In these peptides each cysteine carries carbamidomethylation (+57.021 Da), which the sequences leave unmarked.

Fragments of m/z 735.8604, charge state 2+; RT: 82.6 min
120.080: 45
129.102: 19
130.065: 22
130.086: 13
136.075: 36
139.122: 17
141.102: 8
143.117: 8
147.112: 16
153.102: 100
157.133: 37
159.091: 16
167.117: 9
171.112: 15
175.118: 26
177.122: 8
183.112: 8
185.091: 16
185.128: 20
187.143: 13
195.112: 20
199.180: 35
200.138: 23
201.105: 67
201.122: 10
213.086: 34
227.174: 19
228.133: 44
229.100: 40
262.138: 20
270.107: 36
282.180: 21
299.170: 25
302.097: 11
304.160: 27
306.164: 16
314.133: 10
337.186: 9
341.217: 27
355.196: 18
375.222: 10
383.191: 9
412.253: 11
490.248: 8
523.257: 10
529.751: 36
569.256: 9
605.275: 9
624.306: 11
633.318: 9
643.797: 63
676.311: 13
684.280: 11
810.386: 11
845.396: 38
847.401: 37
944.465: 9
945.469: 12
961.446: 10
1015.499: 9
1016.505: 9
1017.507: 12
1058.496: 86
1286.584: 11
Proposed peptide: ALPMPDGLADDIDK [0.99]
Modifications: none; Theoretical neutral mass: 1469.7072 Da; Precursor mass error: -0.6 ppm; Backbone bonds with an ion: 10 of 13; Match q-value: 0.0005; Taxon: Brugia malayi; Neutral mass: 1469.706 Da; Residues the ladder does not order: A1-L2, D6-L8
Fragment annotation:
- 129.102: y1-H2O
- 130.086: y1-NH3
- 147.112: y1
- 157.133: a2
- 167.117: b2-H2O
- 185.128: b2
- 262.138: y2
- 270.107: PDG internal
- 282.180: b3
- 302.097: ADD internal
- 375.222: y3
- 383.191: PDGL internal
- 490.248: y4
- 529.751: y10++
- 569.256: PDGLAD internal
- 605.275: y5
- 643.797: y12++
- 676.311: y6
- 961.446: y9
- 1058.496: y10
- 1286.584: y12

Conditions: This one is from Brugia malayi. Sample conditions: material: microfilariae; time: microfilariae; treatment: PNGase F deglycosylation in 18O water; extract: total tryptic peptides (no enrichment). Digestion: trypsin. Mass spectrometer Q Exactive, fragmentation HCD.